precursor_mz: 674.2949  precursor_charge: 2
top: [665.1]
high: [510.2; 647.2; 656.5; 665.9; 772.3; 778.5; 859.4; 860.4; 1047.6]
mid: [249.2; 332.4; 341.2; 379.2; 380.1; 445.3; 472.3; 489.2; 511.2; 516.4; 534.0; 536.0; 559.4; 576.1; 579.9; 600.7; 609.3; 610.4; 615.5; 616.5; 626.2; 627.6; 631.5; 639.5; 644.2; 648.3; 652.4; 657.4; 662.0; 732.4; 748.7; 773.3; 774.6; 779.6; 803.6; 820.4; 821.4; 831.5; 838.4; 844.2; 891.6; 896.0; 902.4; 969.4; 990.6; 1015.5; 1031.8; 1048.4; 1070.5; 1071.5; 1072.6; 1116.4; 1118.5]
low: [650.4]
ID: DNAGMSYVMFGR (0.99)
PTMs: none; Elemental formula: C57H86N16O18S2; Theoretical neutral mass: 1346.5747 Da; Mass error: +0.4 ppm; Bonds covered: 9 of 11; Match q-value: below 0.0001; Residues the ladder does not order: D1-N2, G11-R12
Peak labels:
379.2 y3
510.2 y4
609.3 y5
772.3 y6
859.4 y7
990.6 y8
1047.6 y9
1118.5 y10
489.2 b5
838.4 b8
969.4 b9
1116.4 b10
341.2 b4-17
472.3 b5-17
820.4 b8-18
821.4 b8-17
665.1 precursor-18(2+)
511.2 y4 iso1
610.4 y5 iso1
773.3 y6 iso1
860.4 y7 iso1
1048.4 y9 iso1

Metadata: The study's record names Bathymodiolus thermophilus and Bathymodiolus azoricus. Recorded for this sample: material: gill tissue. Enzymatic digestion was performed using trypsin. The fragment scans are low resolution (about ±0.5 m/z).